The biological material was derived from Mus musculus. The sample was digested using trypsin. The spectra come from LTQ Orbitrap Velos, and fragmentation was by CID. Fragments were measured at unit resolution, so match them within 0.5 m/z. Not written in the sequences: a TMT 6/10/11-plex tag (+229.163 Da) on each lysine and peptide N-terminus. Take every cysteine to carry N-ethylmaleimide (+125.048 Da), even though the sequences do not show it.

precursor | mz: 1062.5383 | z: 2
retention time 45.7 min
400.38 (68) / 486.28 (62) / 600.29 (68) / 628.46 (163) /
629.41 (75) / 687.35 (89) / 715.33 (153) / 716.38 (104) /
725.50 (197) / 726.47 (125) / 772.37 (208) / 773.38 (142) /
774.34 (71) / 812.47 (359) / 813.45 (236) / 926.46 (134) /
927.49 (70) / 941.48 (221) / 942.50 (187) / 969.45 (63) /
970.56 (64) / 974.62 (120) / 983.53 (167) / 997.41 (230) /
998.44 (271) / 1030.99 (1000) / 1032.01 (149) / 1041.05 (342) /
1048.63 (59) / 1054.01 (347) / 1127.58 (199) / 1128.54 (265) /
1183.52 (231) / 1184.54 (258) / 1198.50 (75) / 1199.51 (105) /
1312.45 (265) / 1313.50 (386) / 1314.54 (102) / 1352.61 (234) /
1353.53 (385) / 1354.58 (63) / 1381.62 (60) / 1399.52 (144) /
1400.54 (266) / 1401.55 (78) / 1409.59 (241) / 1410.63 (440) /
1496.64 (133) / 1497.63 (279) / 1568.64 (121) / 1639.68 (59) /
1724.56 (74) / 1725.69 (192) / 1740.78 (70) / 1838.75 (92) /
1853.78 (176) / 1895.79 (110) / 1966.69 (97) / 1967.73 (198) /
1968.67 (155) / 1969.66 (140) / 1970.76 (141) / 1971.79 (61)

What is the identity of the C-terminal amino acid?
R (arginine).

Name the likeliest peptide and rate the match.
GLCSGPGAGEESPAATLPR, 99%

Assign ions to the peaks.
b2+ 400.38; y4+ 486.28; a3+ 600.29; y6+ or y13++ 628.46; a4+ 687.35; b4+ 715.33; y7+ 725.50; b5+ 772.37; y8+ 812.47; y8+ iso1 813.45; b7+ 926.46; b7+ iso1 927.49; y9+ 941.48; a8+ 969.45; b8+ 997.41; y11+ 1127.58; b10+ 1183.52; y12+ 1198.50; b11+ 1312.45; y14+ 1352.61; b12-H2O+ 1381.62; b12+ 1399.52; y15+ 1409.59; b13+ or y16+ 1496.64

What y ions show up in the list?
y4, y7, y8, y9, y11, y12, y14 and y15.

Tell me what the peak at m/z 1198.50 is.
m/z 1198.50 is due to y12+, that is, the last 12 residues (AGEESPAATLPR), charge 1+.